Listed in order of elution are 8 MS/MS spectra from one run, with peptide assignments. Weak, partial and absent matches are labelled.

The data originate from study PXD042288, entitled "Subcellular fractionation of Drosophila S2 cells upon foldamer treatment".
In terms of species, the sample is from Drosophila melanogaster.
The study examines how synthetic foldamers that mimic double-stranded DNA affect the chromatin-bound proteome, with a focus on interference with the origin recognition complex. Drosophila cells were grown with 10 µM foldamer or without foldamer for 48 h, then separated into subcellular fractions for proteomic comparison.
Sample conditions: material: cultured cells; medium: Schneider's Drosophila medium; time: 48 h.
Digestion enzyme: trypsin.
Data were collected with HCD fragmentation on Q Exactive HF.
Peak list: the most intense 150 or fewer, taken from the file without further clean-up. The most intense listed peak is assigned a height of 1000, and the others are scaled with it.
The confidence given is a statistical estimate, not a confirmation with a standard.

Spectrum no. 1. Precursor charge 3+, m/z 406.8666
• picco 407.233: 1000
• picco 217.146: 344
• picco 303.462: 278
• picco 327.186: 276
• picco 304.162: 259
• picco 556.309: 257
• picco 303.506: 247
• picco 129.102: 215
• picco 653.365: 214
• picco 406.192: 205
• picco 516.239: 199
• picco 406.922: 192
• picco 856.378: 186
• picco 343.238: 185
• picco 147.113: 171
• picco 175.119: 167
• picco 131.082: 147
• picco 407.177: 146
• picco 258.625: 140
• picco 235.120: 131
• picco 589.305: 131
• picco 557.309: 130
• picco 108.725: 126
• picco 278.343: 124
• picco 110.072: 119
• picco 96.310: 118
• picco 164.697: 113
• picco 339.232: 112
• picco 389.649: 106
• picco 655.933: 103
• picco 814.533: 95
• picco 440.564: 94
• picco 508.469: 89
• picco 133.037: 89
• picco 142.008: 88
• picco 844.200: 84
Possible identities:
  PHKPENPDER (very high)
Matched intensity: 20%
Protein: SD03870p (Dmel\CG10376, Q9VJ61)
Peak labels: imm H at 110.072, y1 at 175.119, b2 at 235.120, y4^2+ at 258.625, y2 at 304.162, y4 at 516.239, b5 at 589.305, y7 at 856.378

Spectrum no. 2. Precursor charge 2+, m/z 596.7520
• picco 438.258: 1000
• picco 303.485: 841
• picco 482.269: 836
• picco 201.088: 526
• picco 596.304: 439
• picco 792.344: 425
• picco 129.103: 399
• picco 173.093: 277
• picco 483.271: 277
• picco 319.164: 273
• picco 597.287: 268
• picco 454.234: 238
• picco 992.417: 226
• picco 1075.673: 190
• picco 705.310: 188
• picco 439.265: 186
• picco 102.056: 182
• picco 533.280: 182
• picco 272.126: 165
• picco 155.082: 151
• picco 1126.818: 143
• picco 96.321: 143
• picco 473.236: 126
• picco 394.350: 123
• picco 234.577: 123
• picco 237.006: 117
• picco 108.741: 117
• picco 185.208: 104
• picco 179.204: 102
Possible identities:
  EAAESEDAAKGD (high)
Matched intensity: 27%
Protein: Large ribosomal subunit protein eL13 (RpL13, P41126)
Peak labels: a1 at 102.056, a2 at 173.093, b2 at 201.088, b3 at 272.126, y3 at 319.164, y7 at 705.310, y8 at 792.344, y10 at 992.417

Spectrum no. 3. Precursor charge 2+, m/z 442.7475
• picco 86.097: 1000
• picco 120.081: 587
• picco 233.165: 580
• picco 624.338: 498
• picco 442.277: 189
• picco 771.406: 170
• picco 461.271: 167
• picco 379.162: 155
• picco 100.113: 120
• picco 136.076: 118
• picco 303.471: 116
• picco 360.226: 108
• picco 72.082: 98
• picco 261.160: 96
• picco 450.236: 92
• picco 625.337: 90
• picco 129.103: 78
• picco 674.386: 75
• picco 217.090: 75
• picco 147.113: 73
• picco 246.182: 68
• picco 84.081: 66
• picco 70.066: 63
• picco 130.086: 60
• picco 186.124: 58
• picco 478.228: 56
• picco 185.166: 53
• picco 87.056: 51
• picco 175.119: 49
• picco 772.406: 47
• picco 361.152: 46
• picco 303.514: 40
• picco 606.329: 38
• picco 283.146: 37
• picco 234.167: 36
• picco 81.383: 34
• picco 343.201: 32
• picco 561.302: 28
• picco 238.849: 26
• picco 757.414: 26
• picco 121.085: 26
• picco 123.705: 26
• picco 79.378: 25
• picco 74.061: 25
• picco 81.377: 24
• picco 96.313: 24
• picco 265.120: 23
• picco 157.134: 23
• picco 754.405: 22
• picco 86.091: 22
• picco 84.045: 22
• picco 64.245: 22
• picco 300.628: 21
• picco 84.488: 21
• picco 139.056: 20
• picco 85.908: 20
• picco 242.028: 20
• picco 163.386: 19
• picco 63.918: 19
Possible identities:
  LFYTNVK (very high)
Matched intensity: 75%
Peak labels: imm V at 72.082, imm T at 74.061, imm K-NH3 at 84.081, imm L/I at 86.097, imm N at 87.056, imm F at 120.081, imm F isotope at 121.085, y1-H2O at 129.103, y1-NH3 at 130.086, imm Y at 136.076, y1 at 147.113, a2 at 233.165, a2 isotope at 234.167, y2 at 246.182, b2 at 261.160, internal YT at 265.120, y3-NH3 at 343.201, y3 at 360.226, internal YTN-H2O at 361.152, internal YTN at 379.162, y4 at 461.271, internal YTNV at 478.228, y5-H2O at 606.329, y5 at 624.338, y5 isotope at 625.337, y6 at 771.406, y6 isotope at 772.406

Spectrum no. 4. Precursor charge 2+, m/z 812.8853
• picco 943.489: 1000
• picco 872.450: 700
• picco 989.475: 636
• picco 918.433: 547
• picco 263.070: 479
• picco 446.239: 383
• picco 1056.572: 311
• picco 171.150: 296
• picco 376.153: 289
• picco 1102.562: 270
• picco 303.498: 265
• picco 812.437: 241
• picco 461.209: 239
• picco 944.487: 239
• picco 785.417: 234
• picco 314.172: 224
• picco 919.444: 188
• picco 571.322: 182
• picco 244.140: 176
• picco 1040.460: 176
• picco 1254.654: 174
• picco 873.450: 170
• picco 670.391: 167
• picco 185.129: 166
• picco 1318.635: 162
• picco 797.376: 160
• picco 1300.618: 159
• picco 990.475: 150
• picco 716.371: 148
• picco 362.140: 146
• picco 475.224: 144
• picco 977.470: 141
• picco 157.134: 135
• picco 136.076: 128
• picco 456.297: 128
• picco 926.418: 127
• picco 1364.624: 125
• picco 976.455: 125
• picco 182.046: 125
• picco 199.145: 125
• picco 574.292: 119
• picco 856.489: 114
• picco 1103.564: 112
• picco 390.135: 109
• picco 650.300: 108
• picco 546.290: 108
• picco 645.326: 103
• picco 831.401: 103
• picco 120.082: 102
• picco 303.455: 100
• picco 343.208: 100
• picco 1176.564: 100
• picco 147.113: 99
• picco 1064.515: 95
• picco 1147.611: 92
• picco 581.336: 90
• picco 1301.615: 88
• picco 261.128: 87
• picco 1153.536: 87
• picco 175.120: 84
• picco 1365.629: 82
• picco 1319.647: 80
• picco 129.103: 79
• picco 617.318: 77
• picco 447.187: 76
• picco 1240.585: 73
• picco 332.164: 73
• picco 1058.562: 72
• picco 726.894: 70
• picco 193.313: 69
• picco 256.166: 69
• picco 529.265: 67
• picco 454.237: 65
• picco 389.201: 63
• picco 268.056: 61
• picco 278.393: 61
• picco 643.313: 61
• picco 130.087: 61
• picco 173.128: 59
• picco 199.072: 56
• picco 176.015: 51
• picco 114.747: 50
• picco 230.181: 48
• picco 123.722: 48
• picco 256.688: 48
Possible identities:
  ALAESLNEFGM(+15.99)PW(+15.99)K (low)
Peak labels: imm F at 120.082, y1-H2O at 129.103, y1-NH3 at 130.087, y1 at 147.113, a2 at 157.134, b2 at 185.129, b3 at 256.166, y2-NH3 at 332.164, y3 at 446.239, b5-H2O at 454.237, y5 at 650.300, y6 at 797.376, y7 at 926.418, y8-CH4SO at 976.455, y8 at 1040.460, y9 at 1153.536, y10 at 1240.585

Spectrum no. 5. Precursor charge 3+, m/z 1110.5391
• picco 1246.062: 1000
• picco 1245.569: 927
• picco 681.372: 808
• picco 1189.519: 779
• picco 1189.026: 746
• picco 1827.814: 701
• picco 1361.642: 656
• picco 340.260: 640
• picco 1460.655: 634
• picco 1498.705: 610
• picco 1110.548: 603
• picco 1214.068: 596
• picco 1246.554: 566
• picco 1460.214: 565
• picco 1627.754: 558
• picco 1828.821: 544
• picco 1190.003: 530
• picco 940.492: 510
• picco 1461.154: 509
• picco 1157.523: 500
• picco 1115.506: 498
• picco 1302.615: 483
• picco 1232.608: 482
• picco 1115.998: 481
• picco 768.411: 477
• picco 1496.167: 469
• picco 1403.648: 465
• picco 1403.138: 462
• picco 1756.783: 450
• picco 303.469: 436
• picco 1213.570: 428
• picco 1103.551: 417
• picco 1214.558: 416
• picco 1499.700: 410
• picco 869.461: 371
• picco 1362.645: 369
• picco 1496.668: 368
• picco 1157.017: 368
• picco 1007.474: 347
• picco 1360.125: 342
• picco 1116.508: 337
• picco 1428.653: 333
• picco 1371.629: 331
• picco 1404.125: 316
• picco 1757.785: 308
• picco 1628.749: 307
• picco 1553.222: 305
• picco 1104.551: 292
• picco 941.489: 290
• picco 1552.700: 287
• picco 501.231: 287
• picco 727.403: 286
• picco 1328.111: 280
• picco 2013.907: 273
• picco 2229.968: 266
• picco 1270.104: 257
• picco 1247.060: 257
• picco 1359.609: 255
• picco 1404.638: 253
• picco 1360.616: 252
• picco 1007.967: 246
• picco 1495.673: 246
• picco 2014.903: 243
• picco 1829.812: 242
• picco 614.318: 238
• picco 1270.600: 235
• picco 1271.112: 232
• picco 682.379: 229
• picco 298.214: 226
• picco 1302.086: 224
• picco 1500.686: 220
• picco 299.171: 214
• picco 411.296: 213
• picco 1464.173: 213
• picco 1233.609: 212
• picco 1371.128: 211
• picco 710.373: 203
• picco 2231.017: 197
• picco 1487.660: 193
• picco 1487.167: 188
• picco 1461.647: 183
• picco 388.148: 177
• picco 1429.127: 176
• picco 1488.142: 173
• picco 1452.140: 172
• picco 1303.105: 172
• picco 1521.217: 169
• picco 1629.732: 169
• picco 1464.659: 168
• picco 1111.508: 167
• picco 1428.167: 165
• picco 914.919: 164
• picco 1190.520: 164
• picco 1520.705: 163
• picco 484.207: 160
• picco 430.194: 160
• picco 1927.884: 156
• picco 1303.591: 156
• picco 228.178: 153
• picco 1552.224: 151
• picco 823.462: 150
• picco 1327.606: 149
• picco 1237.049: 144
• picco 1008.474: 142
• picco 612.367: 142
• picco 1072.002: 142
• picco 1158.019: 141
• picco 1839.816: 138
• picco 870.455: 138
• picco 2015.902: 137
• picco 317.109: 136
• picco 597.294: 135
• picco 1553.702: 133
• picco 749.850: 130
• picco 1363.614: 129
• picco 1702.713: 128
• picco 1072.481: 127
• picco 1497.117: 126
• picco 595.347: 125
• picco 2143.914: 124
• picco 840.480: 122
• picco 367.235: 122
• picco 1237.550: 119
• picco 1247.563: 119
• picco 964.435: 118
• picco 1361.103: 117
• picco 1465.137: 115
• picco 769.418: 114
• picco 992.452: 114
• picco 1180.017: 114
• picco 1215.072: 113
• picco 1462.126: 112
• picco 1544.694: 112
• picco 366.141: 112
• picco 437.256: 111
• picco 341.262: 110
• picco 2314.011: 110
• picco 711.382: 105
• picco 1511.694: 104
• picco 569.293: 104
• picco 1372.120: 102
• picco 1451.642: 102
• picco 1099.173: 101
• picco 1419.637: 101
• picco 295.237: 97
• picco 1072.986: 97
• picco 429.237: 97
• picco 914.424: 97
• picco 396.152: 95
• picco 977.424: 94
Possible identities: no reliable match

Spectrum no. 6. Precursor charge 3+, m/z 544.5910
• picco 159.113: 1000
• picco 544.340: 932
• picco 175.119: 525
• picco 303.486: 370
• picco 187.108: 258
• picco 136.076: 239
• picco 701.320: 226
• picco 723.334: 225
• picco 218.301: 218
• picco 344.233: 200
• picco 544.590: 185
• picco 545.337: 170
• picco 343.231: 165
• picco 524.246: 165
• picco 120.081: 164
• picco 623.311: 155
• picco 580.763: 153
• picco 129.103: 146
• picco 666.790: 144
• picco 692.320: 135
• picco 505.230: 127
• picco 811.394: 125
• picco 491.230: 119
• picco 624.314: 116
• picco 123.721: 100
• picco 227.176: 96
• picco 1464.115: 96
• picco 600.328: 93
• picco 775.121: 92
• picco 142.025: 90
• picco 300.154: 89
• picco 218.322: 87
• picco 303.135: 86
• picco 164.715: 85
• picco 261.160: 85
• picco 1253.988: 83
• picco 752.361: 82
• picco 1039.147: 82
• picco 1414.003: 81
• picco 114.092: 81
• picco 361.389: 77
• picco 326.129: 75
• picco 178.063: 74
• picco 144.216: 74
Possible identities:
  SVLGDVGITEVFSDR with a calcium ion in place of two protons (+37.947 Da) (unlocalised) (low)
Peak labels: imm F at 120.081, a2 at 159.113, y1 at 175.119, b2 at 187.108, y4 at 524.246, precursor^3+ at 544.590, y10^2+ at 580.763, y5 at 623.311, y5 isotope at 624.314, y12^2+ at 666.790, y13^2+ at 723.334

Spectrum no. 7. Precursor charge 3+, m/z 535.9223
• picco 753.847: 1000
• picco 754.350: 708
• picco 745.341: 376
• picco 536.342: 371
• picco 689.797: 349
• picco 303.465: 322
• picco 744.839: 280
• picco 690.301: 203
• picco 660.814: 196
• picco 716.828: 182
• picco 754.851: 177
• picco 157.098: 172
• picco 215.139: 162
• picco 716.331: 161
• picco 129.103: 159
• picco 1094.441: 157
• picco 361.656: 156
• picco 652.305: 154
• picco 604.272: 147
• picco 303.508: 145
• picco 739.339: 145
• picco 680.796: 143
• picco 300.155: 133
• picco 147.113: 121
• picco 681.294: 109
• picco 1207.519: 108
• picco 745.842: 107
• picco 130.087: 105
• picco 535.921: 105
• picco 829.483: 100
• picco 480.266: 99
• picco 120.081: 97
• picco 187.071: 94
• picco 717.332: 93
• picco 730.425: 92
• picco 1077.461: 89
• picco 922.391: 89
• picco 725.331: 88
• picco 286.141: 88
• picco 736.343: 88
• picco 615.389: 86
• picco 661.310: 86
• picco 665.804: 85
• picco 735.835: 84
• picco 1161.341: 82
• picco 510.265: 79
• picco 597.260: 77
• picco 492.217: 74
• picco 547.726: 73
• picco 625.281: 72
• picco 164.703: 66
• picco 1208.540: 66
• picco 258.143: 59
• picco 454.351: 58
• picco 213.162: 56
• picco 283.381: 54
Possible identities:
  VGELLGDFNLFSEK and a calcium ion in place of two protons (+37.947 Da), position not fixed by the fragments (high)
Peak labels: imm F at 120.081, a2 at 129.103, y1-NH3 at 130.087, y1 at 147.113, b2 at 157.098, internal GE at 187.071, a3 at 258.143, b3 at 286.141, internal GEL at 300.155, y4 at 510.265, precursor^3+ at 535.921, y9^2+ at 547.726, y10^2+ at 604.272, y11-NH3^2+ at 652.305, y11^2+ at 660.814, y11^2+ isotope at 661.310, y12-H2O^2+ at 716.331, y12-NH3^2+ at 716.828, y12-NH3^2+ isotope at 717.332, y12^2+ at 725.331, y13-H2O^2+ at 744.839, y13-NH3^2+ at 745.341, y13-NH3^2+ isotope at 745.842, y13^2+ at 753.847, y13^2+ isotope at 754.350, y13^2+ 2nd isotope at 754.851, y9 at 1094.441

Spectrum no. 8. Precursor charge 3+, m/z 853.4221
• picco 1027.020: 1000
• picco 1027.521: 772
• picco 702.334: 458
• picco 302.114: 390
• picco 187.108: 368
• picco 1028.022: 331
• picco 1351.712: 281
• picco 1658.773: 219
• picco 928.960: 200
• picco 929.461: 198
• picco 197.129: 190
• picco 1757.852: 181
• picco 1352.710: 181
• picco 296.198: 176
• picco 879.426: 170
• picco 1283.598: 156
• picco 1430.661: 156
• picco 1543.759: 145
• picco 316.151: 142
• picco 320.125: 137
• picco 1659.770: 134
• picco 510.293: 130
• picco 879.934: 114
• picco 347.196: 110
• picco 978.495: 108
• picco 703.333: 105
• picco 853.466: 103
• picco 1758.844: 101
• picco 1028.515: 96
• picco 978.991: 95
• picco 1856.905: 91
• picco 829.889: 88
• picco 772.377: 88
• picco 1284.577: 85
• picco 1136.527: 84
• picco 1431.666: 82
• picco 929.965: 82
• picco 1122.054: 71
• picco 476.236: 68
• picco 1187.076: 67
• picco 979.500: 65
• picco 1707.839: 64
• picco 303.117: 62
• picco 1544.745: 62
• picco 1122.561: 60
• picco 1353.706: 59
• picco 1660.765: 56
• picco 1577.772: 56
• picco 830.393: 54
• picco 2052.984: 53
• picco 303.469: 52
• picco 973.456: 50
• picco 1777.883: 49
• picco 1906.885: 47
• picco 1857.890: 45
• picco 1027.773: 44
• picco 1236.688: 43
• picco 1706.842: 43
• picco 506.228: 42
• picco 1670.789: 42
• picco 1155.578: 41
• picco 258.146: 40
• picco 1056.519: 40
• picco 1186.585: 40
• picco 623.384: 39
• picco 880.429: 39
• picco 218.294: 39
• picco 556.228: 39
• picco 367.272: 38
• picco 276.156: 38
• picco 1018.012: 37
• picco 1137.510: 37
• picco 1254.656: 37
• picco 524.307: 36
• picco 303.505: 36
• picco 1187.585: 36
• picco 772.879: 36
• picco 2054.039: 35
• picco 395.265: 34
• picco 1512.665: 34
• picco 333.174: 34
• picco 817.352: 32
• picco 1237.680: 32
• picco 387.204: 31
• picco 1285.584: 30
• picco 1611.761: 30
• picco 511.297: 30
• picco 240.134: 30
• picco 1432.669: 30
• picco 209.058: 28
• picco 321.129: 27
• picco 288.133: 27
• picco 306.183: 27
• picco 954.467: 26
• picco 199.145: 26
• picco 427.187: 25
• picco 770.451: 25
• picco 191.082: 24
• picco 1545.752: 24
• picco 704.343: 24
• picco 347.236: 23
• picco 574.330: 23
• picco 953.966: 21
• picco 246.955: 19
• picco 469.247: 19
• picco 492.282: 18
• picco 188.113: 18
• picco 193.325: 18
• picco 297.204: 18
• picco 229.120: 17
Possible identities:
  SVEW(+3.99)PVVVDLFFYRDPEEAEK (high)
Matched intensity: 72%
Peak labels: b2 at 187.108, b2 isotope at 188.113, internal PV at 197.129, internal VV at 199.145, internal VE at 229.120, y2-H2O at 258.146, y2 at 276.156, internal W(+3.99)P at 288.133, internal PVV at 296.198, internal PVV isotope at 297.204, internal EW(+3.99)-H2O at 302.114, internal EW(+3.99)-H2O isotope at 303.117, b3 at 316.151, internal EW(+3.99) at 320.125, internal EW(+3.99) isotope at 321.129, y3 at 347.196, internal W(+3.99)PV at 387.204, internal PVVV at 395.265, y4 at 476.236, b4 at 506.228, internal PVVVD at 510.293, internal PVVVD isotope at 511.297, internal PEEAE at 556.228, y12^2+ at 772.377, y12^2+ isotope at 772.879, y7 at 817.352, y13^2+ at 829.889, y13^2+ isotope at 830.393, y14^2+ at 879.426, y14^2+ isotope at 879.934, y14^2+ 2nd isotope at 880.429, b15^2+ at 928.960, b15^2+ isotope at 929.461, b15^2+ 2nd isotope at 929.965, y8 at 973.456, y16^2+ at 978.495, y16^2+ isotope at 978.991, y16^2+ 2nd isotope at 979.500, y17-H2O^2+ at 1018.012, y17^2+ at 1027.020, y17^2+ isotope at 1027.521, y17^2+ 2nd isotope at 1028.022, y17^2+ 3rd isotope at 1028.515, y18^2+ at 1122.054, y18^2+ isotope at 1122.561, y9 at 1136.527, y19^2+ at 1186.585, y10 at 1283.598, y11 at 1430.661, y11 isotope at 1431.666, y11 2nd isotope at 1432.669, y12 at 1543.759, y13 at 1658.773, y13 isotope at 1659.770, y13 2nd isotope at 1660.765, y14 at 1757.852, y14 isotope at 1758.844, b15 at 1856.905